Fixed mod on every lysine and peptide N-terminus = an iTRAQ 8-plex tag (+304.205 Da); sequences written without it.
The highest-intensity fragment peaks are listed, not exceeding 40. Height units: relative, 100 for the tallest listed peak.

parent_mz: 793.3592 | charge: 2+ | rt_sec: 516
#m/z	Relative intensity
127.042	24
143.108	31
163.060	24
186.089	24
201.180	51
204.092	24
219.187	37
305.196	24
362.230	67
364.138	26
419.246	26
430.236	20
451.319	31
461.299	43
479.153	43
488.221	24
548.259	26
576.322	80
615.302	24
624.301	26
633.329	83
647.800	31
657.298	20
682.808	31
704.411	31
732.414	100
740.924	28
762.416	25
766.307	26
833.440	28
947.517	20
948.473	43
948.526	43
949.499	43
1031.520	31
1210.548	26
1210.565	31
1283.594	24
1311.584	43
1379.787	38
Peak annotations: 362.230: b1, 461.299: b2, 576.322: b3, 732.414: b5, 948.473: b7, 1031.520: b8-CH4SO, 1210.548: b9, 1283.594: a10, 1311.584: b10
Possible sequences:
1. GVDGVTDM(+15.99)DTAGGA 90%
Modified residues: oxidation on M8
Molecular formula: C56[13C]7H104N17[15N]O27S
Share of listed intensity explained: 32%
Bonds covered: 7 of 13
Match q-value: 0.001
Precursor neutral mass: 1584.704 Da
Residues whose order the peaks leave open: G4-V5, T6-D7, M8-D9, A11-A14

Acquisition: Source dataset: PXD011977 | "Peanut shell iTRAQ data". organism=Arachis hypogaea. Conditions of this sample: run type: fraction series; material: shell; extract: high-pH reversed-phase peptide fraction; itraq channels: mixed treatment conditions. Proteins were subjected to digestion with trypsin. MS instrument: TripleTOF 5600.